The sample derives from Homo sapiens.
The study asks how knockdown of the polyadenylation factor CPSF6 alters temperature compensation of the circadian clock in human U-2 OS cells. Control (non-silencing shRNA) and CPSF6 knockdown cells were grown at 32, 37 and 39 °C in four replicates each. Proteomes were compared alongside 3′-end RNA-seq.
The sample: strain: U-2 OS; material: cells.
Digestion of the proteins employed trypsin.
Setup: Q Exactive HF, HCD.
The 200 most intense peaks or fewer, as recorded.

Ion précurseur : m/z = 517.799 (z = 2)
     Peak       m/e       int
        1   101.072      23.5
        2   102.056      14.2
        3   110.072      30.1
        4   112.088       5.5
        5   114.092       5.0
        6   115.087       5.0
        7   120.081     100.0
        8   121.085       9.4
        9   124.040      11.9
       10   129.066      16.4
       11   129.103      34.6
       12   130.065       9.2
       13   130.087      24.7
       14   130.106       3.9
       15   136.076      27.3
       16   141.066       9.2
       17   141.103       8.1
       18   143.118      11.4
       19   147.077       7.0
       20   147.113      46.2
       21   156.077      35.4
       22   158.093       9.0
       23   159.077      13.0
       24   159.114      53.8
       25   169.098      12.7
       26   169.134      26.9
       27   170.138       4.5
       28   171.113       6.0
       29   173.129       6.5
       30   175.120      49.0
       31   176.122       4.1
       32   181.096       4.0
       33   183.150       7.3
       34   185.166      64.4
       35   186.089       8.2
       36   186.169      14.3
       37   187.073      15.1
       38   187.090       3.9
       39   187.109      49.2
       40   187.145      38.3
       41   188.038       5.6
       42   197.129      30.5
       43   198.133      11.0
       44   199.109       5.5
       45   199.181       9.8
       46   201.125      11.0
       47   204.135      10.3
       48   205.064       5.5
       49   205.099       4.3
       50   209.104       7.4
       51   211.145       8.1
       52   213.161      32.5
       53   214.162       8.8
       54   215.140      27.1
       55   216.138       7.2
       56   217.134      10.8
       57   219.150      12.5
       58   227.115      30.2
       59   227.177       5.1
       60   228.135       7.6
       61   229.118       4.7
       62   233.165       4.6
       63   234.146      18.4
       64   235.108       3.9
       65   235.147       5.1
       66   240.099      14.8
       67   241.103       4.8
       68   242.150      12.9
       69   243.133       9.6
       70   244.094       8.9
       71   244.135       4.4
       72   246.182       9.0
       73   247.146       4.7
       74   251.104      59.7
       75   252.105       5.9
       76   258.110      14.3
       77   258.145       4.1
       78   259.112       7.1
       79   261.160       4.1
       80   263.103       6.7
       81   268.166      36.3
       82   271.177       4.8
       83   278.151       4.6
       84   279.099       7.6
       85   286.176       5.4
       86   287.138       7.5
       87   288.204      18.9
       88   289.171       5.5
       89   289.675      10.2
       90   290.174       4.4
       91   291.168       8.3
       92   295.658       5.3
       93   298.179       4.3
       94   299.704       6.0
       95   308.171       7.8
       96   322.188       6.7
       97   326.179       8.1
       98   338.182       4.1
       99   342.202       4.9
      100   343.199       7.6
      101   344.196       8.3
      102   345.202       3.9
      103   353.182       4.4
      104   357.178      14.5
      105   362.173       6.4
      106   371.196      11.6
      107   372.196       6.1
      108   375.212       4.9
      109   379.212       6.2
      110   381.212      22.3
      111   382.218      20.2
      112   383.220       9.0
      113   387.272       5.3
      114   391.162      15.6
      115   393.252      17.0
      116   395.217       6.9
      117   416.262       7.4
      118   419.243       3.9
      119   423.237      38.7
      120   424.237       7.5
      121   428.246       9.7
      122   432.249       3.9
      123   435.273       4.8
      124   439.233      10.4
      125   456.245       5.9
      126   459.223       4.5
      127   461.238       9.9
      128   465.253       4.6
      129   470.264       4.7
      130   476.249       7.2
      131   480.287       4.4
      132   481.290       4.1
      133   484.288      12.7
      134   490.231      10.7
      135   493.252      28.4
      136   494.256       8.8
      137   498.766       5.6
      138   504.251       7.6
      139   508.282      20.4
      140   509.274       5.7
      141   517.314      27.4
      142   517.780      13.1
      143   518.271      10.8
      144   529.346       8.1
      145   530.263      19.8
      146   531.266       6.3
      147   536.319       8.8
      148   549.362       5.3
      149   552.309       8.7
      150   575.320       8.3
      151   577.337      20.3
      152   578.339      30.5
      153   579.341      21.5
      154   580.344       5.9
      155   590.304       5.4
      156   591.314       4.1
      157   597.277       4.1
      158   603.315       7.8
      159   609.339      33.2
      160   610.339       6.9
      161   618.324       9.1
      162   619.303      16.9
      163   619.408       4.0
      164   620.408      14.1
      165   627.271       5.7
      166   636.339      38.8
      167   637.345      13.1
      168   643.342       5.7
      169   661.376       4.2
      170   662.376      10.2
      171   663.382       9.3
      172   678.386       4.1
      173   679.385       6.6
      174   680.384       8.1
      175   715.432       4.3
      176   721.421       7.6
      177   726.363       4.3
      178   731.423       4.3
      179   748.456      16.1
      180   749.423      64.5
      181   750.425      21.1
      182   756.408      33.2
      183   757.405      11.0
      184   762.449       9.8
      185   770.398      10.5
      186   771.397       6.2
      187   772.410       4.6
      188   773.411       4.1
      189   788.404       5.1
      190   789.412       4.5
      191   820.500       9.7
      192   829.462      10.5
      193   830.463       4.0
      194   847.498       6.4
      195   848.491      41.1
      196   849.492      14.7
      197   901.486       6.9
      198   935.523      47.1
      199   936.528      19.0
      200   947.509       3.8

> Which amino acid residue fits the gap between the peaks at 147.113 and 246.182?
The residue mass of valine (V) is 99.068, which matches the gap of 99.069.

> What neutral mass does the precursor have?
By the relation M = (m/z − 1.00728) × 2, M is 1033.583 Da.

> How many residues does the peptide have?
Its length is 9 residues.

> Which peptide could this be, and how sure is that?
VSVIQDFVK (0.99)

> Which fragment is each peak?
147.113 = y_1 | 246.182 = y_2 | 393.252 = y_3 | 508.282 = y_4 | 636.339 = y_5 | 749.423 = y_6 | 375.212 = y_6++ | 848.491 = y_7 | 935.523 = y_8 | 187.109 = b_2 | 286.176 = b_3 | 129.103 = y_1-H2O | 130.087 = y_1-NH3 | 618.324 = y_5-H2O | 169.098 = b_2-H2O | 268.166 = b_3-H2O | 159.114 = a_2 | 357.178 = internal IQD | 362.173 = internal DFV | 391.162 = internal QDF | 456.245 = internal VIQD | 490.231 = internal QDFV | 504.251 = internal IQDF | 101.072 = immonium Q | 120.081 = immonium F | 121.085 = immonium F 13C | 130.106 = y_1-H2O 13C | 637.345 = y_5 13C | 750.425 = y_6 13C | 849.492 = y_7 13C | 936.528 = y_8 13C
Probable co-eluting peptide: VLEQLTGQTPVFSK (3+), giving 213.161 = b_2 | 234.146 = y_2 | 342.202 = b_3 | 381.212 = y_3 | 470.264 = b_4 | 480.287 = y_4 | 577.337 = y_5 | 678.386 = y_6